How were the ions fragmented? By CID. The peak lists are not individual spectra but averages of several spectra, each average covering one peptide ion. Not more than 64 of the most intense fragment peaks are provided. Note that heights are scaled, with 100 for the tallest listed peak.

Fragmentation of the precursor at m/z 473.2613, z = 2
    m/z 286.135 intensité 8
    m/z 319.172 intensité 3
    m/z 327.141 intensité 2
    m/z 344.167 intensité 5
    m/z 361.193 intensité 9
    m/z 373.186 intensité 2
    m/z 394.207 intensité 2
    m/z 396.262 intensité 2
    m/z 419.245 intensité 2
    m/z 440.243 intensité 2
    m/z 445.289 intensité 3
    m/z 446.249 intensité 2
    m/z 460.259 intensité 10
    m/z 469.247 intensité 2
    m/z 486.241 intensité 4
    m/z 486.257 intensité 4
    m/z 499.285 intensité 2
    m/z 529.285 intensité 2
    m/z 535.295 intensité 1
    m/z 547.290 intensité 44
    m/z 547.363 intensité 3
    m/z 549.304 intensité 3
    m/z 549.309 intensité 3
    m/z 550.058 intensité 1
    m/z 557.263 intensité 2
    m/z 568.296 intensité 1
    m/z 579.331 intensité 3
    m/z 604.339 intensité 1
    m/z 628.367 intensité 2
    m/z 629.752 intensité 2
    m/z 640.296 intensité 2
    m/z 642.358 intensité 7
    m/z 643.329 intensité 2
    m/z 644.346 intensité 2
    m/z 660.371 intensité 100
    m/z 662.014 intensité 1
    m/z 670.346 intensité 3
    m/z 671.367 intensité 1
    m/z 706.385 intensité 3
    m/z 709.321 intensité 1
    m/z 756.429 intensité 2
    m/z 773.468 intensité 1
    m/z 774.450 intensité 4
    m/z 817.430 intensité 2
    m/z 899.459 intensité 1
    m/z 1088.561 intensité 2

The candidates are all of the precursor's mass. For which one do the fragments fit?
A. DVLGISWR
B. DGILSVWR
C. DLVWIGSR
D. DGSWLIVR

B, peptide DGILSVWR.

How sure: 99%
Interpreted peaks: {"b3": 286.135, "y2-NH3": 344.167, "y2": 361.193, "internal SVW": 373.186, "y3": 460.259, "b5": 486.241, "internal LSVW": 486.257, "y4-H2O": 529.285, "y4": 547.290, "y5-H2O": 642.358, "y5": 660.371, "y6-NH3": 756.429}